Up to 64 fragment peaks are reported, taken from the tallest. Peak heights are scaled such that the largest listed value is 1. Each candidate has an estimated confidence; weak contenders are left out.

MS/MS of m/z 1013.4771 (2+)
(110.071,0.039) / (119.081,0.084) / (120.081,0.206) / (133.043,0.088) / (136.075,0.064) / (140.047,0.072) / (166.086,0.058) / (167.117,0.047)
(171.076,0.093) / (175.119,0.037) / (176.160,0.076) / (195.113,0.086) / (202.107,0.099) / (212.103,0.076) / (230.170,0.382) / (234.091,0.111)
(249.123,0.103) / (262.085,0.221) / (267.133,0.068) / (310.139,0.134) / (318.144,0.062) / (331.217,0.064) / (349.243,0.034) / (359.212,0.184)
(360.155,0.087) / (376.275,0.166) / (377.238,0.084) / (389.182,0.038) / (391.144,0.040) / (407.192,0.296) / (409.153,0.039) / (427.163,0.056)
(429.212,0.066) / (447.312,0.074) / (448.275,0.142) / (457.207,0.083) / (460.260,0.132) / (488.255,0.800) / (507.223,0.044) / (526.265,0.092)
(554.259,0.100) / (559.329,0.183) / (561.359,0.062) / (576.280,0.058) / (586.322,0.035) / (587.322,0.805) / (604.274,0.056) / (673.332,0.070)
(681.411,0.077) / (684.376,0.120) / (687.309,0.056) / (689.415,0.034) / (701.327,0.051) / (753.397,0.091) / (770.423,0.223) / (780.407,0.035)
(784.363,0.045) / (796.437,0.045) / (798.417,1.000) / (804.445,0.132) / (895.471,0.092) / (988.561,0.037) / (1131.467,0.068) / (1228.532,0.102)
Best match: [TMT6plex]-EEVPNPPPDFFTC[Carbamidomethyl]TF (confidence 0.99)
Formula: C91[13C]4H133N18[15N]O28S; Precursor mass error: +0.2 ppm; Intensity explained: 74%; Protein: Anoctamin (NEMVEDRAFT_v1g79192, A7REV0); Residues: 98-112; Protein's organism: Nematostella vectensis; Observed mass: 2024.940 Da; Peptide ends: one end was not made by the enzyme
Ions assigned:
| m/z | ion |
|---|---|
| 798.417 | b5 |
| 587.322 | b3 |
| 488.255 | b2 |
| 230.170 | whole tag |
| 407.192 | int. PPPD |
| 770.423 | a5 |
| 262.085 | int. TC[Carbamidomethyl] |
| 120.081 | imm F |
| 359.212 | b1 |
| 559.329 | a3 |
| 310.139 | int. PPD |
| 460.260 | a2 |
| 684.376 | b4 |
| 234.091 | int. TC[Carbamidomethyl]-CO |
| 249.123 | y2-H2O |
| 1228.532 | y10 |
| 554.259 | int. PPPDF |
| 895.471 | b6 |
| 133.043 | imm C(cam) |
| 360.155 | int. PDF |
| 195.113 | int. PP |
| 457.207 | int. PPDF |
| 212.103 | int. PN |
| 267.133 | y2 |
| 331.217 | a1 |
| 166.086 | y1 |
| 604.274 | int. PPDFF |
| 427.163 | y3 |
| 701.327 | int. PPPDFF |
| 167.117 | int. PP-CO |
| 507.223 | int. PDFF |
| 409.153 | y3-H2O |
| 780.407 | b5-H2O |

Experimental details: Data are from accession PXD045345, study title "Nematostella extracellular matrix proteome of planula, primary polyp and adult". Sample species: Nematostella vectensis. Recorded for this sample: material: decellularized mesoglea (extracellular matrix). Digestion enzyme: trypsin. Instrument: Q Exactive.